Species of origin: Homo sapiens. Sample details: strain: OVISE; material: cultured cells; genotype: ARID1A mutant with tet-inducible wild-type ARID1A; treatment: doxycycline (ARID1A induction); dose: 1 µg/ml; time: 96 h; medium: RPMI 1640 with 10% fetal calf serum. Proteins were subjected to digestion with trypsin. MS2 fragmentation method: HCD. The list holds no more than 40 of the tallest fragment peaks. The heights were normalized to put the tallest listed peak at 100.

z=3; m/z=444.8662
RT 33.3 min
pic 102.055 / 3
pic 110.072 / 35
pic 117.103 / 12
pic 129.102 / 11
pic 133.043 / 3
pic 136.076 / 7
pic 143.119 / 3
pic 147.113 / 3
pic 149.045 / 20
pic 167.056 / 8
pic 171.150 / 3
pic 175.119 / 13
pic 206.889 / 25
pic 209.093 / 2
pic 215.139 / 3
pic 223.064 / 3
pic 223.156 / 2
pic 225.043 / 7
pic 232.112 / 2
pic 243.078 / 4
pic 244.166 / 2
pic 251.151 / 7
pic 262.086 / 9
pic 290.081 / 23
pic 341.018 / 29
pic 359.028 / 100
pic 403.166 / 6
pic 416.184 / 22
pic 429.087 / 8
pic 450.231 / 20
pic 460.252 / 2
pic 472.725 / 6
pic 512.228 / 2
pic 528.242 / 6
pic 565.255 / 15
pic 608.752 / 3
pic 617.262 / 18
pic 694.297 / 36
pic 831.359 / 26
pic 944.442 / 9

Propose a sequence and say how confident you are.
VC(+57.02)EIHEDSSTR
Probability correct: 99%
Also possible: none

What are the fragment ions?
102.055 imm E | 110.072 imm H | 133.043 imm C(cam) | 175.119 y1 | 223.156 internal IH-CO | 232.112 a2 | 251.151 internal IH | 262.086 internal C(+57.02)E-CO | 290.081 internal C(+57.02)E | 403.166 internal C(+57.02)EI | 416.184 y7++ | 450.231 y4 | 472.725 y8++ | 528.242 y9-H2O++ | 565.255 y5 | 608.752 y10-NH3++ | 617.262 y10++ | 694.297 y6 | 831.359 y7 | 944.442 y8

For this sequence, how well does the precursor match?
The theoretical value, m/z 444.8665, yields a relative error of -0.6 ppm.

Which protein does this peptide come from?
MHC class I polypeptide-related sequence B (MICB, Q29980), residues 118 to 128.

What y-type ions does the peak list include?
y1, y4, y5, y6, y7, y8 and y10.

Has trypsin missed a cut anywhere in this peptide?
It has none.